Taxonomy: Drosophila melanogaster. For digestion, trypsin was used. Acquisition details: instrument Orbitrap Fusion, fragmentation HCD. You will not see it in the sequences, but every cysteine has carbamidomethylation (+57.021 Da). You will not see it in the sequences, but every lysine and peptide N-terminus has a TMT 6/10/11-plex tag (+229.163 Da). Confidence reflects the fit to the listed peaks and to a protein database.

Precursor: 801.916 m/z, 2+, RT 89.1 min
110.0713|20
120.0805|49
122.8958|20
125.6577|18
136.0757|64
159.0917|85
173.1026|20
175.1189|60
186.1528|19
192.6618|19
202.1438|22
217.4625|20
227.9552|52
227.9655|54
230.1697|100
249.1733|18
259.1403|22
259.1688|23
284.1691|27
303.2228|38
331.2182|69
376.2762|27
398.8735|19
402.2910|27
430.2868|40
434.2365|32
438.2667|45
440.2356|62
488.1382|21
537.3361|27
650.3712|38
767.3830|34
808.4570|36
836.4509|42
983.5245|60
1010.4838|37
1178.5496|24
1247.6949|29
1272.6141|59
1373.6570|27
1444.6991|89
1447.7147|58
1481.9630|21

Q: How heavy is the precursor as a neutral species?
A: Neutral mass: 1601.817 Da; formula: (m/z − 1.00728) × 2.

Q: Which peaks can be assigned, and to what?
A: 120.0805 (imm F) | 136.0757 (imm Y) | 159.0917 (imm W) | 175.1189 (y1) | 230.1697 (tag ion) | 259.1403 (y2-NH3) | 303.2228 (a1) | 331.2182 (b1) | 402.2910 (a2) | 430.2868 (b2) | 434.2365 (y4) | 650.3712 (b4) | 767.3830 (y6) | 808.4570 (a5) | 836.4509 (b5) | 983.5245 (b6) | 1010.4838 (y8) | 1272.6141 (y10)

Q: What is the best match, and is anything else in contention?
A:
1) TVYGWFWSATR (99%)

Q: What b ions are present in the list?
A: b1, b2, b4, b5 and b6.

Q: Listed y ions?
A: y1, y4, y6, y8 and y10.

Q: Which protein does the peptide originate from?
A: HL04814p (slf, Q8SZK9), residues 132 to 142.